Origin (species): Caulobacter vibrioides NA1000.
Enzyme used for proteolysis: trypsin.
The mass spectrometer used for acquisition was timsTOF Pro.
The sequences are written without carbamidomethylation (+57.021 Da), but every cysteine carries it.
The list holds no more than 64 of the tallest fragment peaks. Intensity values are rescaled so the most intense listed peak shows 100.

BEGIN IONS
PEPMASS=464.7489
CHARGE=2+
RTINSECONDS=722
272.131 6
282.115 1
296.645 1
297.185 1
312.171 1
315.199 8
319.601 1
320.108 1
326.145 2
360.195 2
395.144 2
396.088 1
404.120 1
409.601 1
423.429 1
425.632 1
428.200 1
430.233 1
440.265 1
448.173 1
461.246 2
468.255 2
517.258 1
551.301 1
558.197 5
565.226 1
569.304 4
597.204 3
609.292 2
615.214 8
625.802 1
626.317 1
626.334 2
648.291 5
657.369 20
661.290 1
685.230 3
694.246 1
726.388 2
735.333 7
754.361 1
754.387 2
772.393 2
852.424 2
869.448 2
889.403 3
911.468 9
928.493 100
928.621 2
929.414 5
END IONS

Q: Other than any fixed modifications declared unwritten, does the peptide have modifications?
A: Modifications to report: none.

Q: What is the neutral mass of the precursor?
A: 927.483 Da = 2 × (m/z − 1.00728).

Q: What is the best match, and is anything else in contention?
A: RDPVTGQR, 0.99

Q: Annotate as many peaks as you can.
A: 360.20 (y(3) +GQR); 461.25 (y(4) +T); 657.37 (y(6) +PV); 772.39 (y(7) +D); 272.13 (b(2) +RD); 468.26 (b(4) +PV); 569.30 (b(5) +T); 626.32 (b(6) +G); 754.39 (b(7) +Q); 551.30 (b(5)-H2O); 609.29 (b(6)-NH3); 726.39 (a(7)); 928.49 (parent)
Apparently also in the isolation window: GHSMSDPAK (2+, m/z 465.21): 315.20 (y(3)); 517.26 (y(5)); 615.21 (b(6)); 735.33 (y(7))